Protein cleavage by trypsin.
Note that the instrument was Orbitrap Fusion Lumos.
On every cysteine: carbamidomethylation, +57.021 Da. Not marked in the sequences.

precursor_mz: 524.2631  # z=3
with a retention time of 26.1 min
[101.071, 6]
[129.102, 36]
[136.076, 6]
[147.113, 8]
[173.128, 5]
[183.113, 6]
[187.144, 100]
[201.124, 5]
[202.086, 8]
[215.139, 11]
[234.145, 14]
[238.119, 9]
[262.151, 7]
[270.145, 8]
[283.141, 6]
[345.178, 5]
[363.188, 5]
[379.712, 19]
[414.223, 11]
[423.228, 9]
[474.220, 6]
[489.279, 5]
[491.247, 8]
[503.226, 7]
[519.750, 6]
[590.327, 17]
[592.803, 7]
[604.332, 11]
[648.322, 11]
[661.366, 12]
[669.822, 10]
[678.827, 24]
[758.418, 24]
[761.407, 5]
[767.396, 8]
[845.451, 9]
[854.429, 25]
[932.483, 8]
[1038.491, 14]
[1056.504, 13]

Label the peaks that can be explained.
147.11 = y1, 234.15 = y2, 363.19 = y3, 491.25 = y4, 604.33 = y5, 767.40 = y6, 854.43 = y7, 1056.50 = y8, 592.80 = y9++, 678.83 = y11++, 215.14 = b2, 129.10 = y1-H2O, 345.18 = y3-H2O, 474.22 = y4-NH3, 1038.49 = y8-H2O, 519.75 = y8-H2O++, 669.82 = y11-H2O++, 187.14 = a2, 503.23 = internal-GDKW(+15.99), 101.07 = imm(Q), 136.08 = imm(Y)

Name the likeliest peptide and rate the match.
TIGDKW(+15.99)SYLQESK (high)

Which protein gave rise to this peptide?
Thiol:disulfide interchange protein DsbD (PIOMA14_I_1931, A0A0T7AN77), residues 645 to 657 (shared; other genes: 12).

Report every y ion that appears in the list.
y1, y2, y3, y4, y5, y6, y7, y8, y9 and y11.

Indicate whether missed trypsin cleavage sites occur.
The missed-cleavage count is 1, with no cut after K5.